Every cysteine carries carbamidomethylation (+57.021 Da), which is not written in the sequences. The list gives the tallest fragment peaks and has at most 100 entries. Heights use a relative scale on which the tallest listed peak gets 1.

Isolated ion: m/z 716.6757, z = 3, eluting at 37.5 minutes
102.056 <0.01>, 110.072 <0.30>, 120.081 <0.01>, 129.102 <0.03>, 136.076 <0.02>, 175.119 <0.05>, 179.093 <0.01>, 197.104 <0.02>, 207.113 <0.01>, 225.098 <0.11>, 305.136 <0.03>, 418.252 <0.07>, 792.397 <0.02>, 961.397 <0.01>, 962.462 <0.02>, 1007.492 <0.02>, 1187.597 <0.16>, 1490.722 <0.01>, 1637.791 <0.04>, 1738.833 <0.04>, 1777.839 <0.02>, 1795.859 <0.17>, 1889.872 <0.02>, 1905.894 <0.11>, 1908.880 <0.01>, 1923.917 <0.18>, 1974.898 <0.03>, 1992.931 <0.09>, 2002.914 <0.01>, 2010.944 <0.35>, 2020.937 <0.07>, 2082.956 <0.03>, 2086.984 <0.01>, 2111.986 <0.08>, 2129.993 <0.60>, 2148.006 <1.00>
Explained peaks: 175.119 y1+, 418.252 y3+, 1490.722 y12+, 1637.791 y13+, 1738.833 y14+, 1795.859 y15+, 1923.917 y16+, 962.462 y16++, 2010.944 y17+, 225.098 b2+, 961.397 b9+, 792.397 y6-NH3+, 1777.839 y15-H2O+, 1905.894 y16-H2O+, 1992.931 y17-H2O+, 197.104 a2+, 2148.006 parent+, 110.072 imm(H), 120.081 imm(F), 136.076 imm(Y)
Leading candidate: HSQGTFTSDYSKYLDSRR (99%)
Modified residues: none; Calculated mass: 2147.0032 Da; Mass error: +1.0 ppm; Backbone bonds with an ion: 9 of 17; Neutral mass: 2147.005 Da

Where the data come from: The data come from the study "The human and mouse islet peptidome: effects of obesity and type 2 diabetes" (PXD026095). The study covers Homo sapiens and Mus musculus. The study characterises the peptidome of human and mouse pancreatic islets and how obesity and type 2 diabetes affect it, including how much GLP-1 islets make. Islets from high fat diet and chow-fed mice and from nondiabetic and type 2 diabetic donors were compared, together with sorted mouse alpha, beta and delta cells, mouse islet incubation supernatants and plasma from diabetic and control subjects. Which protease was used? None; the peptides were measured undigested. The instrument used was Q Exactive.